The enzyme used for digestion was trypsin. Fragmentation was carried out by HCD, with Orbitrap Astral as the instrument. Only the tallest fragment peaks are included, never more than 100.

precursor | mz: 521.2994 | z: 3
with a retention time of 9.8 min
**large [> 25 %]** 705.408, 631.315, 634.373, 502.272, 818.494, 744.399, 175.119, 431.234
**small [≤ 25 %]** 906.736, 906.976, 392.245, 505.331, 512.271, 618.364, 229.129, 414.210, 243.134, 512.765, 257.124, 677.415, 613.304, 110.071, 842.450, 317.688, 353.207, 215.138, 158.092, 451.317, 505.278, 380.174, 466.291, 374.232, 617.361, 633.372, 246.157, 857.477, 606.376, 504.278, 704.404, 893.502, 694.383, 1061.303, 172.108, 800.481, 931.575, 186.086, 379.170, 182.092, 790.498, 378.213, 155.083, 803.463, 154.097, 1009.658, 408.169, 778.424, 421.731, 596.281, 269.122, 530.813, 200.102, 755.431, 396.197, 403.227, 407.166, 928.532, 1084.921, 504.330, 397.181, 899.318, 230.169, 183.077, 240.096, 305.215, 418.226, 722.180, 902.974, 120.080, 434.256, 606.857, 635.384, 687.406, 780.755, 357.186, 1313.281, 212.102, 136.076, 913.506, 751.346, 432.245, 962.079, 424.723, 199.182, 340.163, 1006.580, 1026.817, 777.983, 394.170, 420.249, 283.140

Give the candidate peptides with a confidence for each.
[TMTpro]-SIEALLEAGQAR
Est. probability: 99%
Next best: -

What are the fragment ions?
158.092: y1-NH3
172.108: internal QA-CO
175.119: y1
186.086: internal GQ
200.102: internal QA
215.138: internal IE-CO
229.129: y2-NH3
243.134: internal IE
246.157: y2
257.124: internal AGQ
305.215: tag ion
357.186: y3-NH3
392.245: b1
414.210: y4-NH3
431.234: y4
502.272: y5
505.331: b2
606.376: a3
613.304: y6-H2O
631.315: y6
634.373: b3
677.415: a4
687.406: b4-H2O
705.408: b4
744.399: y7
790.498: a5
800.481: b5-H2O
818.494: b5
857.477: y8
931.575: b6

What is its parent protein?
Ribosome-binding protein 1 (RRBP1, Q9P2E9), residues 959 to 970.

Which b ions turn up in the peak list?
b1, b2, b3, b4, b5 and b6.